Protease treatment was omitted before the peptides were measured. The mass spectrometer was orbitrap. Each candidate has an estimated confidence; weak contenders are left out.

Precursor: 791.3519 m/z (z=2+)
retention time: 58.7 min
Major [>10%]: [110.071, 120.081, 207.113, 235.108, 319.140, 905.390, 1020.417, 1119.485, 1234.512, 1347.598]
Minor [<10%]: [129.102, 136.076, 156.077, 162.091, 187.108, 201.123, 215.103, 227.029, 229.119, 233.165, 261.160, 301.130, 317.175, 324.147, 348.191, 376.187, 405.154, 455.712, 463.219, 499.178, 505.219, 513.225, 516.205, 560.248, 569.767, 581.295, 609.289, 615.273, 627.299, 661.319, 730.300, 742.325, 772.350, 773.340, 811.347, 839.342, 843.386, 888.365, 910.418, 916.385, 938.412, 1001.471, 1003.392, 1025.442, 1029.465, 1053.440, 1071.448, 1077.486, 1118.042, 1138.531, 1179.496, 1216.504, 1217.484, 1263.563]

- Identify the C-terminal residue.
  Tyrosine (Y)

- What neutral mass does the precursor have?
  In daltons, 1580.689, from (m/z − 1.00728) × 2.

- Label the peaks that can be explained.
  319.14 -> y2; 505.22 -> y3; 661.32 -> y4; 905.39 -> y6; 1020.42 -> y7; 1119.49 -> y8; 560.25 -> y8^2; 1234.51 -> y9; 1347.60 -> y10; 235.11 -> b2; 348.19 -> b3; 463.22 -> b4; 1077.49 -> b9; 1263.56 -> b10; 301.13 -> y2-H2O; 772.35 -> y5-H2O; 773.34 -> y5-NH3; 888.37 -> y6-NH3; 1003.39 -> y7-NH3; 1216.50 -> y9-H2O; 1217.48 -> y9-NH3; 207.11 -> a2; 187.11 -> internal-DV-CO; 201.12 -> internal-ID-CO; 215.10 -> internal-DV; 229.12 -> internal-ID; 233.17 -> internal-FI-CO; 261.16 -> internal-FI; 324.15 -> internal-WH; 376.19 -> internal-FID; 516.21 -> internal-DDER; 609.29 -> internal-ERWH; 110.07 -> H immonium; 120.08 -> F immonium; 136.08 -> Y immonium

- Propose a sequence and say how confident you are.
  SFIDVDDERWHY
Estimated confidence: very high, 99%

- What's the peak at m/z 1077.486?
  The ion at m/z 1077.486 is b9, corresponding to the first 9 residues (SFIDVDDER), charge 1+.

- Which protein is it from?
  Histone acetyltransferase type B catalytic subunit (HAT1, O14929), residues 190 to 201.

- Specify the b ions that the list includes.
  b2, b3, b4, b9 and b10.